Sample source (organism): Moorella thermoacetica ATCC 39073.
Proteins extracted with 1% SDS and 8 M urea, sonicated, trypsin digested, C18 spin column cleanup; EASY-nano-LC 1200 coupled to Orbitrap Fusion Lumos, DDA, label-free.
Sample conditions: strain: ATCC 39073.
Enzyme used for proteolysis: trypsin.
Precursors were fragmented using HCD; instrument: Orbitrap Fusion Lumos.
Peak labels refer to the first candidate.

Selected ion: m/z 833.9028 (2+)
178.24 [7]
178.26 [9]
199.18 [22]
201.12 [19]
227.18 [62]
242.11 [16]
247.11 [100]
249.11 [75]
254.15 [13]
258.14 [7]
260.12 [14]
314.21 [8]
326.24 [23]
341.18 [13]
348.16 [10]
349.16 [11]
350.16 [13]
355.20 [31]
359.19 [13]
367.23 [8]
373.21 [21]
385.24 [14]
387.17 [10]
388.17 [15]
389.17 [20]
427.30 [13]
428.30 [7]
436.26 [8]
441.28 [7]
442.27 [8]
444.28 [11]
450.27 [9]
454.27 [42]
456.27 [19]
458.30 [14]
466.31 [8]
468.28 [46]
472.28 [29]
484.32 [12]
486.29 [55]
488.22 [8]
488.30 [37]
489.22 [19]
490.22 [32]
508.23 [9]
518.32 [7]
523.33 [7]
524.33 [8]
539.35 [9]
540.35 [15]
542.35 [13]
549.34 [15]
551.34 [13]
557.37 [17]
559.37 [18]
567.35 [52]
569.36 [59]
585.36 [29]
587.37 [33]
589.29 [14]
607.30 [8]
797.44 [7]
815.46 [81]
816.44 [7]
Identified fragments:
  348.16 y4
Likeliest peptide: LAFEKPWAM[Oxidation]QTASGN
P(correct): 0.60